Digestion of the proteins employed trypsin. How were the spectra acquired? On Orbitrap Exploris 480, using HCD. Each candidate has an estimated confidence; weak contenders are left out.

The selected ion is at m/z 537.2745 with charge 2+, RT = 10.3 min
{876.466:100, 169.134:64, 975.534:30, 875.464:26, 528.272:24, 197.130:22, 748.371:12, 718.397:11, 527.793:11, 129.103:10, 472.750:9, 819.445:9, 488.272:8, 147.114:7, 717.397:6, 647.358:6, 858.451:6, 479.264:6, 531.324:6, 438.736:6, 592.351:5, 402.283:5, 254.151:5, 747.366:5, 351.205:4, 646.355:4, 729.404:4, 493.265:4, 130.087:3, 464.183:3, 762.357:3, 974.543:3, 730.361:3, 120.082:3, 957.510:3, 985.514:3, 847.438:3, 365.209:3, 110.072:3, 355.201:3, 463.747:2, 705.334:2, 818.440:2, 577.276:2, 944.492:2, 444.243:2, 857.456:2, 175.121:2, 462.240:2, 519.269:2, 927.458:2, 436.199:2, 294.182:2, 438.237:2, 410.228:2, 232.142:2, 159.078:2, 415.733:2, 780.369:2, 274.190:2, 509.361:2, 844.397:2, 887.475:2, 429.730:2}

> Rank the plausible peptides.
{"EGGTHLQGFK": "secure"}

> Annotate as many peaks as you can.
y1: 147.114
y2: 294.182
y3: 351.205
y4: 479.264
y5: 592.351
y6: 729.404
y6^2: 365.209
y7^2: 415.733
y8: 887.475
y8^2: 444.243
y9: 944.492
y9^2: 472.750
b8: 780.369
y1-18: 129.103
y1-17: 130.087
y4-17: 462.240
y9-18^2: 463.747
b5-18: 464.183
b6-18: 577.276
b7-18: 705.334
b8-18: 762.357
a2: 159.078
p-18^2: 528.272
immonium H: 110.072
immonium F: 120.082

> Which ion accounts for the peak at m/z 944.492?
Peak m/z 944.492 -> y9: the last 9 residues (GGTHLQGFK), charge 1+.

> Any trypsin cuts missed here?
There are none.

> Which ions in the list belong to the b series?
b8.

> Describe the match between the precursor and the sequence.
Referenced to the computed m/z of 537.2724, the error is +4.0 ppm.